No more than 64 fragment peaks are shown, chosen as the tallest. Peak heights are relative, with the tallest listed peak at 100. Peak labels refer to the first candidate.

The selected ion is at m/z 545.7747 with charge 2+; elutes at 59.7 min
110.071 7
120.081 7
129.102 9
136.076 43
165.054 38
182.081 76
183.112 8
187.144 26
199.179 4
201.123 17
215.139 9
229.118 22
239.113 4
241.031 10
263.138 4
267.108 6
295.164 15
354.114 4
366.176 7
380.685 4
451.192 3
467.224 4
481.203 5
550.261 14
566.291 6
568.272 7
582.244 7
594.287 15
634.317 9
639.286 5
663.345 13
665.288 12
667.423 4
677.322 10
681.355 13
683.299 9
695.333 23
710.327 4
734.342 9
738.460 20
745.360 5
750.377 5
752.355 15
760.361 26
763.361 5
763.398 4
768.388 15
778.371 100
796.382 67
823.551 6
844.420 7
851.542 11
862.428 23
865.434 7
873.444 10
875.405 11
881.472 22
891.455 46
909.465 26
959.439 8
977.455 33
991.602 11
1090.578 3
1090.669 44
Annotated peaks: 110.071 [H immonium]; 136.076 [Y immonium]; 182.081 [y1]; 187.144 [internal-TL-CO]; 201.123 [a2]; 215.139 [internal-TL]; 229.118 [b2]; 239.113 [internal-HT]; 267.108 [internal-EH]; 295.164 [y2]; 366.176 [internal-VEH]; 467.224 [internal-VEHT]; 481.203 [internal-DVEH]; 566.291 [a5]; 594.287 [b5]; 634.317 [y5]; 677.322 [b6-H2O]; 695.333 [b6]; 763.361 [y6]; 768.388 [a7]; 778.371 [b7-H2O]; 796.382 [b7]; 844.420 [y7-H2O]; 862.428 [y7]; 881.472 [a8]; 891.455 [b8-H2O]; 909.465 [b8]; 959.439 [y8-H2O]; 977.455 [y8]
Assignment: LDVEHTTLY, probability 99%
Elemental formula: C49H75N11O17 | Calculated mass: 1089.5342 Da | Error: +0.6 ppm | Cleavages seen: 8 of 8 | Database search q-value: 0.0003 | Protein: KAT8 regulatory NSL complex subunit 1 (KANSL1, Q7Z3B3) | Neutral mass: 1089.535 Da | Stretches of unproven order: none

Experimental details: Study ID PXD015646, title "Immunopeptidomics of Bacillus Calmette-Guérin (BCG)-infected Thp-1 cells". Recorded for this sample: organism: Homo sapiens infected with Mycobacterium bovis BCG; strain: THP-1; material: macrophage-like cells (PMA-differentiated); treatment: infection with BCG-GFP; extract: HLA class I-bound peptides (W6/32 immunoprecipitation); fraction: pooled odd HPLC fractions. The samples were not digested with a protease. Spectra from Orbitrap Fusion Lumos.